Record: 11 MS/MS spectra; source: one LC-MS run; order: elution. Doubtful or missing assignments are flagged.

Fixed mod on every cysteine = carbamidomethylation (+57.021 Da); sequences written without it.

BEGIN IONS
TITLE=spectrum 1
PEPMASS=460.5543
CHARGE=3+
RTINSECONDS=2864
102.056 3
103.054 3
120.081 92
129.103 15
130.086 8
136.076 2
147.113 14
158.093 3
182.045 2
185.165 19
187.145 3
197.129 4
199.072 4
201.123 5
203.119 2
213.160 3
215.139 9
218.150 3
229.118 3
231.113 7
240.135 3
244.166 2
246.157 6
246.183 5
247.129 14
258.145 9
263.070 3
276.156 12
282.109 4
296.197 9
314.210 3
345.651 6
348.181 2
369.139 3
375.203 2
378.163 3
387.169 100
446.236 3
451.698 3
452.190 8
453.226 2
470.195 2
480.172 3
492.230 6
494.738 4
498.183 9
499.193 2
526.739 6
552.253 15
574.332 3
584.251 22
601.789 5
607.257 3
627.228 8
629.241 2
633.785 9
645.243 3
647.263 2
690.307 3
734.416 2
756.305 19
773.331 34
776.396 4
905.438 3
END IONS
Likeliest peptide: LVDM(+15.99)ESDKAEAR (prob. 90%)
Mods: oxidation on M4; Elemental formula: C55H94N16O23S; Calculated monoisotopic mass: 1378.6398 Da; Explained intensity: 19%; Bond coverage: 9 of 11; From protein: Protein GCN20 (GCN20, P43535)
Peak labels:
m/z 102.056: imm(E)
m/z 158.093: y1-NH3+
m/z 185.165: a2+
m/z 213.160: b2+
m/z 246.157: y2+
m/z 375.203: y3+
m/z 446.236: y4+
m/z 453.226: y8++
m/z 494.738: y9-CH4SO++
m/z 526.739: y9++
m/z 552.253: y10-CH4SO++
m/z 574.332: y5+
m/z 584.251: y10++
m/z 601.789: y11-CH4SO++
m/z 633.785: y11++
m/z 776.396: y7+
m/z 905.438: y8+

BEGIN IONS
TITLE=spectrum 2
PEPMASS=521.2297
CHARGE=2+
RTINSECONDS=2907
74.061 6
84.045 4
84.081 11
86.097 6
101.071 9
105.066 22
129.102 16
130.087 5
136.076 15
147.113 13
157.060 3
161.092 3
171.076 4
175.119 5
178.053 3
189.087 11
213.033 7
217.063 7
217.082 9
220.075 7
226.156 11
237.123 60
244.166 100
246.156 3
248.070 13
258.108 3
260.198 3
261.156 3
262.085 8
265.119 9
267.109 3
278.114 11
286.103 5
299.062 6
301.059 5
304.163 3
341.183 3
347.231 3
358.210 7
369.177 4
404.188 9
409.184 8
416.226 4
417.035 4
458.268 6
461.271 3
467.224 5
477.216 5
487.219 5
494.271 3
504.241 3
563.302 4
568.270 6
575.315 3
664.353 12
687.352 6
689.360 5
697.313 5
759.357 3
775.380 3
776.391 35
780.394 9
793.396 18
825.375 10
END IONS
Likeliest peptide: SEQETYER (prob. 90%) or SCETSESLK selected as M+1 (prob. 5%)
Different peptides fit this precursor.
Mods: none; Elemental formula: C42H64N12O19; Calculated monoisotopic mass: 1040.4411 Da; Explained intensity: 16%; Bond coverage: 6 of 7; From protein: Myosin-5 (MYO5, Q04439)
Peak labels, assuming the first:
m/z 74.061: imm(T)
m/z 84.045: imm(E-H2O)
m/z 101.071: imm(Q)
m/z 136.076: imm(Y)
m/z 175.119: y1+
m/z 189.087: a2+
m/z 217.082: b2+
m/z 304.163: y2+
m/z 404.188: y6-H2O++
m/z 467.224: y3+
m/z 568.270: y4+
m/z 697.313: y5+
m/z 825.375: y6+
Apparently also in the isolation window: TYSNNSNLK, charge 2, m/z 520.76; its peaks: y1+ 147.113, y2+ 260.198, b2+ 265.119, y4+ 461.271, y5+ 575.315, y6+ 689.360, y7+ 776.391

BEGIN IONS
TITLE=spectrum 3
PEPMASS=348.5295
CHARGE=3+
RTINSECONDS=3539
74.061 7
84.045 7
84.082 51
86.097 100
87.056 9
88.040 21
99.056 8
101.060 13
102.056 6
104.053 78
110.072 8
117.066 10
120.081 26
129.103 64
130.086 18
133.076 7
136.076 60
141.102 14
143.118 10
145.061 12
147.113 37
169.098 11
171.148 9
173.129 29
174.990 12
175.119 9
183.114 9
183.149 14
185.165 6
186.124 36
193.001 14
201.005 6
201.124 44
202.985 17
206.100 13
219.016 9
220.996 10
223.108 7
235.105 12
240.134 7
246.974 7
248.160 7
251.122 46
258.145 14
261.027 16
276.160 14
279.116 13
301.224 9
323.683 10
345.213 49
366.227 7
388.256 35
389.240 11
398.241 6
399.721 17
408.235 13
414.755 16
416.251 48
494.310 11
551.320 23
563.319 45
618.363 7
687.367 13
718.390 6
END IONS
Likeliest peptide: DLKPSNLEK (prob. 99%)
Mods: none; Elemental formula: C45H78N12O16; Calculated monoisotopic mass: 1042.5659 Da; Explained intensity: 34%; Bond coverage: 4 of 8; From protein: Nucleoporin NUP188 (NUP188, P52593)
Peak labels:
m/z 74.061: y1++
m/z 84.045: imm(E-H2O)
m/z 84.082: imm(K-NH3)
m/z 86.097: imm(L/I)
m/z 87.056: imm(N)
m/z 88.040: a1+
m/z 102.056: imm(E)
m/z 129.103: y1-H2O+
m/z 130.086: y1-NH3+
m/z 147.113: y1+
m/z 201.124: a2+
m/z 258.145: y2-H2O+
m/z 389.240: y3+
m/z 399.721: y7-NH3++
m/z 408.235: y7++
m/z 687.367: y6+

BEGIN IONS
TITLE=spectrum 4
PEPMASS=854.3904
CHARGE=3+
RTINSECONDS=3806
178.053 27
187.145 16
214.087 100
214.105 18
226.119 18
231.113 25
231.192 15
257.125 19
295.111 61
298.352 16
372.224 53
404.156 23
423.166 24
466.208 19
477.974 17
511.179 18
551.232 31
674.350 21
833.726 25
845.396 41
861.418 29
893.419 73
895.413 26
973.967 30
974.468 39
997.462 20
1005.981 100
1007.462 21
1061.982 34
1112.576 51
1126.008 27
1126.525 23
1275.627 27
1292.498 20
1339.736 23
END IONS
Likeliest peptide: FM(+15.99)QQPQPEHM(+15.99)YPVNQSNTPQK (prob. 90%)
Mods: oxidation on M2 and oxidation on M10; Elemental formula: C110H165N31O36S2; Calculated monoisotopic mass: 2560.1475 Da; Explained intensity: 49%; Bond coverage: 8 of 20; From protein: Protein WHI3 (WHI3, P34761)
Peak labels:
m/z 226.119: internal QP
m/z 231.113: b2-CH4SO+
m/z 257.125: internal QQ
m/z 295.111: b2+
m/z 372.224: y3+
m/z 423.166: b3+
m/z 551.232: b4+
m/z 674.350: y6+
m/z 861.418: y15-CH4SO++
m/z 893.419: y15++
m/z 997.462: y17-NH3++
m/z 1005.981: y17++
m/z 1112.576: y10+
m/z 1275.627: y11+

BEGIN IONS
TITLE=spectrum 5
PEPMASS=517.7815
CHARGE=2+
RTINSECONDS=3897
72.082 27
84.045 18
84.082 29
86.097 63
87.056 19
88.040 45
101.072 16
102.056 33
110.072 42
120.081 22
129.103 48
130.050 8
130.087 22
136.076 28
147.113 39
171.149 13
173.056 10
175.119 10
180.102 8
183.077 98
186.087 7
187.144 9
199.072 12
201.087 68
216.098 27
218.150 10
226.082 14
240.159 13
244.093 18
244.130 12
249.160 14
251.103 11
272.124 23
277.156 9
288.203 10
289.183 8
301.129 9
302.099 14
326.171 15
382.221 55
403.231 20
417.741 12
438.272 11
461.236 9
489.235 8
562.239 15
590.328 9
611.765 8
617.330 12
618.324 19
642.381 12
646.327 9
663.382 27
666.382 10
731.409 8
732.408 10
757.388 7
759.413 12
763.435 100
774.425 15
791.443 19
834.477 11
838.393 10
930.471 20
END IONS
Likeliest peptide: (+42.01)-SAAPLDYKK (prob. 99%)
Mods: acetylation on the N-terminus; Elemental formula: C47H75N11O15; Calculated monoisotopic mass: 1033.5444 Da; Explained intensity: 56%; Bond coverage: 7 of 8; From protein: Inosine-5'-monophosphate dehydrogenase 4 (IMD4, P50094)
Peak labels:
m/z 84.082: imm(K-NH3)
m/z 86.097: imm(L/I)
m/z 88.040: imm(D)
m/z 102.056: a1+
m/z 129.103: y1-H2O+
m/z 130.050: b1+
m/z 130.087: y1-NH3+
m/z 136.076: imm(Y)
m/z 147.113: y1+
m/z 183.077: b2-H2O+
m/z 201.087: b2+
m/z 244.130: a3+
m/z 272.124: b3+
m/z 277.156: y4++
m/z 326.171: internal PLD
m/z 382.221: y6++
m/z 417.741: y7++
m/z 438.272: y3+
m/z 489.235: internal PLDY
m/z 617.330: internal PLDYK
m/z 666.382: y5+
m/z 763.435: y6+
m/z 834.477: y7+

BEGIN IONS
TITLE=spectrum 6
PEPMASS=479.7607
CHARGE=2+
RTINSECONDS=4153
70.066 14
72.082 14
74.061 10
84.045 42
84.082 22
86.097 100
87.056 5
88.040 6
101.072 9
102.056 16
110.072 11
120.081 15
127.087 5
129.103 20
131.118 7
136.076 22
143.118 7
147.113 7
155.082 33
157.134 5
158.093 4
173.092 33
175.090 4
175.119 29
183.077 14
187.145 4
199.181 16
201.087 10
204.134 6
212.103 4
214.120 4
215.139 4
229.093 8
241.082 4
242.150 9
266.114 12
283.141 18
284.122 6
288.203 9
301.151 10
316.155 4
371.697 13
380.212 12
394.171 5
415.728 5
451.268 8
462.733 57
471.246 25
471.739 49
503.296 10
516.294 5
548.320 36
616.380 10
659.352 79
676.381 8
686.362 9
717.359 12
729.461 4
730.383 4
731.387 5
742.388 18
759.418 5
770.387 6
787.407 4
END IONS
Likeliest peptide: LQNSPFPR (prob. 40%)
Peak labels:
m/z 70.066: imm(P)
m/z 84.045: imm(Q-NH3)
m/z 86.097: imm(L/I)
m/z 87.056: imm(N)
m/z 101.072: imm(Q)
m/z 120.081: imm(F)
m/z 158.093: y1-NH3+
m/z 175.119: y1+
m/z 242.150: b2+
m/z 471.246: parent-NH3++
m/z 516.294: y4+
m/z 717.359: y6+

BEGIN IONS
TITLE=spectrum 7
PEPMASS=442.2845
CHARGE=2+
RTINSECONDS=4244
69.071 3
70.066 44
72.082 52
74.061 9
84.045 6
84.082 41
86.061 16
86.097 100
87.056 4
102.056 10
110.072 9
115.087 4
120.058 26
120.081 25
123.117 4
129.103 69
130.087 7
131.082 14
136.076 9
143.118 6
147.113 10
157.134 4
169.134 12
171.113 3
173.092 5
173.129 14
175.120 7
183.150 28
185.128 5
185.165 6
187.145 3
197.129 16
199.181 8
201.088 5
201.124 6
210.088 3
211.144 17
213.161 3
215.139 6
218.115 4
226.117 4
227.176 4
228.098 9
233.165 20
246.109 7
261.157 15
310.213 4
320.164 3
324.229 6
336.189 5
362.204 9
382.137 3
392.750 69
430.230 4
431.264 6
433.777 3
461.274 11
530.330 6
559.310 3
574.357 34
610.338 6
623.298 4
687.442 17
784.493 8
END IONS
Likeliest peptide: VPILVTNK (prob. 99%)
Mods: none; Elemental formula: C41H74N10O11; Calculated monoisotopic mass: 882.5539 Da; Explained intensity: 71%; Bond coverage: 7 of 7; From protein: U3 small nucleolar RNA-associated protein 18 (UTP18, P40362)
Peak labels:
m/z 70.066: imm(P)
m/z 72.082: imm(V)
m/z 74.061: imm(T)
m/z 84.082: imm(K-NH3)
m/z 86.097: imm(L/I)
m/z 87.056: imm(N)
m/z 129.103: y1-H2O+
m/z 130.087: y1-NH3+
m/z 147.113: y1+
m/z 169.134: a2+
m/z 173.129: internal VT-CO
m/z 183.150: internal PI-CO
m/z 185.165: internal LV-CO
m/z 197.129: b2+
m/z 199.181: internal IL-CO
m/z 201.124: internal VT
m/z 211.144: internal PI
m/z 213.161: internal LV
m/z 227.176: internal IL
m/z 261.157: y2+
m/z 310.213: b3+
m/z 324.229: internal PIL
m/z 362.204: y3+
m/z 392.750: y7++
m/z 433.777: parent-NH3++
m/z 461.274: y4+
m/z 574.357: y5+
m/z 687.442: y6+
m/z 784.493: y7+

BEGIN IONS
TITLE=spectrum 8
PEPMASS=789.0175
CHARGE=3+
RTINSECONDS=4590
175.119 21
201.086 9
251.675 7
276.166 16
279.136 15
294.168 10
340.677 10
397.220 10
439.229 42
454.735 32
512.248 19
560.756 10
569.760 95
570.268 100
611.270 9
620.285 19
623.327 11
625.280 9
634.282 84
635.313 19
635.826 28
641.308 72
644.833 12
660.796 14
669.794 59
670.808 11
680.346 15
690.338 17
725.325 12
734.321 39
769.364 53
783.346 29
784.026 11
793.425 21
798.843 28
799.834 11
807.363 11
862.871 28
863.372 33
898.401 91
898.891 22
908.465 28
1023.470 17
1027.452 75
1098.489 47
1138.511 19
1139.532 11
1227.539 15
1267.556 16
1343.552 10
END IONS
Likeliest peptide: HRESLGLDDDEAEEQAMYTR (prob. 99%)
Mods: none; Elemental formula: C96H149N29O39S; Calculated monoisotopic mass: 2364.0288 Da; Explained intensity: 83%; Bond coverage: 16 of 19; From protein: RNA polymerase-associated protein LEO1 (LEO1, P38439)
Peak labels:
m/z 175.119: y1+
m/z 201.086: internal EA
m/z 276.166: y2+
m/z 294.168: b2+
m/z 340.677: b6++
m/z 397.220: b7++
m/z 439.229: y3+
m/z 454.735: b8++
m/z 512.248: b9++
m/z 560.756: b10-H2O++
m/z 569.760: b10++
m/z 570.268: y4+
m/z 623.327: b5+
m/z 625.280: b11-H2O++
m/z 634.282: b11++
m/z 641.308: y5+
m/z 660.796: b12-H2O++
m/z 669.794: b12++
m/z 680.346: b6+
m/z 734.321: b13++
m/z 769.364: y6+
m/z 783.346: parent-NH3+++
m/z 793.425: b7+
m/z 798.843: b14++
m/z 862.871: b15++
m/z 863.372: b15++ isotope
m/z 898.401: y7+
m/z 908.465: b8+
m/z 1027.452: y8+
m/z 1098.489: y9+
m/z 1138.511: b10+
m/z 1227.539: y10+
m/z 1267.556: b11+

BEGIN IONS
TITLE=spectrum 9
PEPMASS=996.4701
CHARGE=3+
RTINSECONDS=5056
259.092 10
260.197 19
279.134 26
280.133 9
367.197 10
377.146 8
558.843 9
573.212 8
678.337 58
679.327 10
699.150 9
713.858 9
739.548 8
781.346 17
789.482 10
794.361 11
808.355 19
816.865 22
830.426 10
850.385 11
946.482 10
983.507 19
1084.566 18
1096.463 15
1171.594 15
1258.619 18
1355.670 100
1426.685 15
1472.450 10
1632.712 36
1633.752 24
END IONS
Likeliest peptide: TPSVSETKTEEEENAPSSTSSSSIFDIK (prob. 90%)
Mods: none; Elemental formula: C124H199N31O54; Calculated monoisotopic mass: 2986.3779 Da; Explained intensity: 63%; Bond coverage: 7 of 27; From protein: DNA topoisomerase 2 (TOP2, P06786)
Peak labels:
m/z 259.092: internal EE
m/z 260.197: y2+
m/z 367.197: b4-H2O+
m/z 678.337: y13++
m/z 713.858: y14++
m/z 781.346: b14++
m/z 808.355: b15-NH3++
m/z 816.865: b15++
m/z 830.426: b8+
m/z 983.507: y9+
m/z 1171.594: y11+
m/z 1258.619: y12+
m/z 1355.670: y13+
m/z 1632.712: b15+

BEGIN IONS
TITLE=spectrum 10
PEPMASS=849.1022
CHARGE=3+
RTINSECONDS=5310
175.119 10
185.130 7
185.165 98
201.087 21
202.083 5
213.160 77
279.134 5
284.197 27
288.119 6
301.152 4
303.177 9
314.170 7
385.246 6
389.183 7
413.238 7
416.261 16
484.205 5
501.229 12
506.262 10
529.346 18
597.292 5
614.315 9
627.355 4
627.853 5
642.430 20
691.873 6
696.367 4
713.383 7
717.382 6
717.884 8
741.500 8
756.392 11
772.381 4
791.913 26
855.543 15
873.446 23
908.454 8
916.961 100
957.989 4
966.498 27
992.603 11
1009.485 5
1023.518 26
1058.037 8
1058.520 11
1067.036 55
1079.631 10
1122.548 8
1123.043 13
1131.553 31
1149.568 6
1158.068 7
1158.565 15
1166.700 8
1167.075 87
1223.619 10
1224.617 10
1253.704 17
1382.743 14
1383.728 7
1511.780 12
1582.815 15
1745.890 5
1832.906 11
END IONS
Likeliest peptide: VLAESNVSYAEESSSHNVLLLQR (prob. 99%)
Mods: none; Elemental formula: C109H177N31O39; Calculated monoisotopic mass: 2544.2820 Da; Explained intensity: 91%; Bond coverage: 21 of 22; From protein: Ribosomal RNA-processing protein 12 (RRP12, Q12754)
Peak labels:
m/z 175.119: y1+
m/z 185.130: internal LA
m/z 185.165: a2+
m/z 201.087: internal AE
m/z 202.083: internal SN
m/z 213.160: b2+
m/z 284.197: b3+
m/z 288.119: internal AES
m/z 301.152: internal SNV
m/z 303.177: y2+
m/z 314.170: internal LAE
m/z 385.246: a4+
m/z 413.238: b4+
m/z 416.261: y3+
m/z 529.346: y4+
m/z 597.292: b6-NH3+
m/z 614.315: b6+
m/z 627.355: y11++
m/z 627.853: y11++ isotope
m/z 642.430: y5+
m/z 691.873: y12++
m/z 713.383: b7+
m/z 741.500: y6+
m/z 756.392: y13++
m/z 791.913: y14++
m/z 855.543: y7+
m/z 873.446: y15++
m/z 908.454: y16-NH3++
m/z 916.961: y16++
m/z 957.989: y17-NH3++
m/z 966.498: y17++
m/z 992.603: y8+
m/z 1023.518: y18++
m/z 1058.037: y19-H2O++
m/z 1058.520: y19-NH3++
m/z 1067.036: y19++
m/z 1079.631: y9+
m/z 1122.548: y20-H2O++
m/z 1123.043: y20-NH3++
m/z 1131.553: y20++
m/z 1158.068: y21-H2O++
m/z 1158.565: y21-NH3++
m/z 1167.075: y21++
m/z 1223.619: y22++
m/z 1253.704: y11+
m/z 1382.743: y12+
m/z 1511.780: y13+
m/z 1582.815: y14+
m/z 1745.890: y15+
m/z 1832.906: y16+

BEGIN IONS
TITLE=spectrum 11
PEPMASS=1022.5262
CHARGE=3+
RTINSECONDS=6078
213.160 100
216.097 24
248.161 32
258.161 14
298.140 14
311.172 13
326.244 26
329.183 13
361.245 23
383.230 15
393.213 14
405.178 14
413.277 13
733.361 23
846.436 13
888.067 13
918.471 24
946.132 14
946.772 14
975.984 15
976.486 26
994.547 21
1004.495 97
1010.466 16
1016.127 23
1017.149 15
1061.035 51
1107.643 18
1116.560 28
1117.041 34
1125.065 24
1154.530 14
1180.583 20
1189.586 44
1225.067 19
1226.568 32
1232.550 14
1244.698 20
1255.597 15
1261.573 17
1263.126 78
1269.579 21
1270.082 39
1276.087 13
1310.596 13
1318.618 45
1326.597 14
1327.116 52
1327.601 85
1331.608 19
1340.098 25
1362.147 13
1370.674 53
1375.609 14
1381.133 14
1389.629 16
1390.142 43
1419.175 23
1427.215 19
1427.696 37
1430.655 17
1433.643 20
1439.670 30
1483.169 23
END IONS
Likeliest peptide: LVLSQFEQLGDQENGYHIQQTYLITK (prob. 99%)
Mods: none; Elemental formula: C138H213N35O44; Calculated monoisotopic mass: 3064.5506 Da; Explained intensity: 46%; Bond coverage: 14 of 25; From protein: Sister chromatid cohesion protein PDS5 (PDS5, Q04264)
Peak labels:
m/z 213.160: b2+
m/z 216.097: internal SQ
m/z 248.161: y2+
m/z 311.172: internal LSQ-H2O
m/z 326.244: b3+
m/z 329.183: internal LSQ
m/z 361.245: y3+
m/z 405.178: internal QFE
m/z 413.277: b4+
m/z 918.471: y15++
m/z 975.984: y16++
m/z 976.486: y16++ isotope
m/z 1004.495: y17++
m/z 1061.035: y18++
m/z 1107.643: y9+
m/z 1116.560: y19-NH3++
m/z 1125.065: y19++
m/z 1180.583: y20-H2O++
m/z 1189.586: y20++
m/z 1244.698: y10+
m/z 1263.126: y21++
m/z 1362.147: y23-NH3++
m/z 1370.674: y23++
m/z 1427.215: y24++

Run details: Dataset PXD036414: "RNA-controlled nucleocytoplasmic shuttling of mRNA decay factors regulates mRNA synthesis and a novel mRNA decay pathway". Organism(s): Saccharomyces cerevisiae. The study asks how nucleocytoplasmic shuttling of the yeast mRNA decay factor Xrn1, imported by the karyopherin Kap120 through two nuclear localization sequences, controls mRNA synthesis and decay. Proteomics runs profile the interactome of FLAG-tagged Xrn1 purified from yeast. Experimental condition: treatment: anti-FLAG pull-down (bait Xrn1-FLAG); extract: SDS-PAGE in-gel tryptic digest. Digestion: trypsin. Acquisition details: instrument Q Exactive, fragmentation HCD.